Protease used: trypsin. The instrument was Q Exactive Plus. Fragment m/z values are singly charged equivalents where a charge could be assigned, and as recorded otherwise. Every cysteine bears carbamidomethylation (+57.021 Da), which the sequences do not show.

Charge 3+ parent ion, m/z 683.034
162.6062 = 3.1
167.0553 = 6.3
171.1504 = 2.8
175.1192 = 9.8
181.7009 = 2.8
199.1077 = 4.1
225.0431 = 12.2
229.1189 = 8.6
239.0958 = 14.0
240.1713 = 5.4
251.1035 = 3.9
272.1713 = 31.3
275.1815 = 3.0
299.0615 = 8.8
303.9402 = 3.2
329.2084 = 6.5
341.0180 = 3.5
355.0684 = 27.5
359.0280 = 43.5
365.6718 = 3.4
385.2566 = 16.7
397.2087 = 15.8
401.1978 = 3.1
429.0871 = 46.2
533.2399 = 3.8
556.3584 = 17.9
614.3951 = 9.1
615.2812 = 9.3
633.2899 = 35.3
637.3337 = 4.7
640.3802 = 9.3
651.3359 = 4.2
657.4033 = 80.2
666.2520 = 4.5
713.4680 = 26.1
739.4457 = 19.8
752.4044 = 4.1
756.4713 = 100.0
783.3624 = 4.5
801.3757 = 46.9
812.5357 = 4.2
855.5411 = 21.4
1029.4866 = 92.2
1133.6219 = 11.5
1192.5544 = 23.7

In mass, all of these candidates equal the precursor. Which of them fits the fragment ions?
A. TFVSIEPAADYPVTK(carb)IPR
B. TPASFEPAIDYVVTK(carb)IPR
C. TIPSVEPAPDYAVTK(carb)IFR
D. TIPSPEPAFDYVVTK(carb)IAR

B

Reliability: good
Labelled peaks: y6 = 756.4713; b10 = 1029.4866; y5 = 657.4033; b8 = 801.3757; b6 = 633.2899; y2 = 272.1713; b11 = 1192.5544; y7 = 855.5411; y6-17 = 739.4457; y4 = 556.3584; y3 = 385.2566; internal PAID = 397.2087; y9 = 1133.6219; y1 = 175.1192; b6-18 = 615.2812; y5-17 = 640.3802; internal ID = 229.1189; y5^2+ = 329.2084; b8-18 = 783.3624; b2 = 199.1077